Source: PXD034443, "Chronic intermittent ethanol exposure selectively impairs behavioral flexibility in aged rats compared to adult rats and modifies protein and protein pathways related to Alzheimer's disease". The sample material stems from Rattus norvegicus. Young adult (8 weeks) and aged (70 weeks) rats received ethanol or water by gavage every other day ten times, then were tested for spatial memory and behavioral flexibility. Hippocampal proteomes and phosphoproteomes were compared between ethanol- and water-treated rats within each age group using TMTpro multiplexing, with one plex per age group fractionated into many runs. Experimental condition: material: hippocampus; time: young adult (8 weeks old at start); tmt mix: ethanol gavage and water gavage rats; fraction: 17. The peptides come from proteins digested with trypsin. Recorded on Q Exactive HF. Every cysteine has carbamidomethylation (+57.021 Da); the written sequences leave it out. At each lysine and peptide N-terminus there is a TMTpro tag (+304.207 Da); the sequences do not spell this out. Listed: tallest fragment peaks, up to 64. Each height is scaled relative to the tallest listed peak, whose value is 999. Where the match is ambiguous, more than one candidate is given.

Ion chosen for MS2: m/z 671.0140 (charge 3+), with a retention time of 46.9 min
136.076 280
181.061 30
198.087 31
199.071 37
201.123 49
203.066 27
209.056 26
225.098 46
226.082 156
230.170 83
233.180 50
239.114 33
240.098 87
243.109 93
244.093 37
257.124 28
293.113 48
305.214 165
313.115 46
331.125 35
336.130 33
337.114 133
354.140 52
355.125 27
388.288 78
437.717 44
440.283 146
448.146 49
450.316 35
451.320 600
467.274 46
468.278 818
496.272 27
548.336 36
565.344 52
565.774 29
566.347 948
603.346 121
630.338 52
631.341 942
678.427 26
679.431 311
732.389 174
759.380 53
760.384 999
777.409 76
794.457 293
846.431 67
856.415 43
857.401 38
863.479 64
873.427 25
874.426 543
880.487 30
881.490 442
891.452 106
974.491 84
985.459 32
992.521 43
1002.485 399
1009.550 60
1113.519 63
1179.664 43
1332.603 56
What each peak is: 136.076 is imm Y; 203.066 is int. SD; 226.082 is int. EN-H2O; 243.109 is int. NQ; 244.093 is int. EN; 257.124 is int. QQ; 293.113 is int. YE; 305.214 is cleaved tag; 313.115 is int. QSD-H2O; 331.125 is int. QSD; 440.283 is a1; 451.320 is y1; 468.278 is b1; 496.272 is y6-H2O(2+); 548.336 is y2-H2O; 566.347 is y2; 603.346 is a2; 631.341 is b2; 679.431 is y3; 732.389 is a3; 760.384 is b3; 794.457 is y4; 846.431 is a4; 856.415 is b4-H2O; 857.401 is b4-NH3; 863.479 is y5-H2O; 874.426 is b4; 881.490 is y5; 974.491 is a5; 985.459 is b5-NH3; 992.521 is y6-NH3; 1002.485 is b5; 1009.550 is y6; 1113.519 is b6-NH3; 1332.603 is b8
Sequences that fit:
- YYENQQSDLDK (0.99)
Mods: only the fixed ones
Molecular formula: C76[13C]14H137N17[15N]4O30
Mass error: +0.5 ppm
Share of listed intensity explained: 85%
Backbone bonds with an ion: 10 of 10
Residues whose order the peaks leave open: none